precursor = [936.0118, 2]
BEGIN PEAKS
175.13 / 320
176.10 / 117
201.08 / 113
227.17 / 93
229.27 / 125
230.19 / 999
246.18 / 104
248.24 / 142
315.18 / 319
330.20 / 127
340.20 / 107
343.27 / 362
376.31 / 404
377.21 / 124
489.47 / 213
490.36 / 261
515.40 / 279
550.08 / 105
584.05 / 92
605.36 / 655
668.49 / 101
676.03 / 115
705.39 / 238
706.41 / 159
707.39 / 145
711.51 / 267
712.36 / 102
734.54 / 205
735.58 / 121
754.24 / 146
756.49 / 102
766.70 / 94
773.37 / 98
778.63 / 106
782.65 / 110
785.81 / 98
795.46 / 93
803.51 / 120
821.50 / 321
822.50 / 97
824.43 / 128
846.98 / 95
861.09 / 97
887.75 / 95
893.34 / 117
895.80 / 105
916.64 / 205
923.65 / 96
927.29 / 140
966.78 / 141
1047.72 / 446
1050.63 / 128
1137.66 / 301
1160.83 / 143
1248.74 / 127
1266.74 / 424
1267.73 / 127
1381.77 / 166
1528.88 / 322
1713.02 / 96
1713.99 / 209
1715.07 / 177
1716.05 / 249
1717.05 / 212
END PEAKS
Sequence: [+229.1629]-LFDESILIGSGYTAR, 99%
Modifications: a TMT 6/10/11-plex tag on the N-terminus
Molecular formula: C82[13C]4H136N19[15N]O26
Calculated monoisotopic mass: 1870.0039 Da
Mass error: +2.7 ppm
Explained intensity: 50%
From protein: Transformation/transcription domain-associated protein (TRRAP, Q9Y4A5)
Position in protein: 354-368
Observed mass: 1870.009 Da
Order not shown by the fragments: G9-T13
Fragment matches:
175.13  y1
229.27  y2-17
246.18  y2
315.18  a1
330.20  y3-17
343.27  b1
490.36  b2
605.36  b3
711.51  y7
712.36  y7 iso1
734.54  b4
735.58  b4 iso1
803.51  b5-18
821.50  b5
822.50  b5 iso1
824.43  y8
916.64  b6-18
927.29  parent-18(2+)
1047.72  b7
1050.63  y10
1137.66  y11
1160.83  b8
1248.74  y12-18
1266.74  y12
1267.73  y12 iso1
1381.77  y13
1528.88  y14

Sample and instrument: The biological source of the sample is Homo sapiens. The peptides come from proteins digested with trypsin. Spectra from Orbitrap Fusion, fragmentation method HCD. Low-resolution MS/MS; allow 0.5 m/z on fragment masses.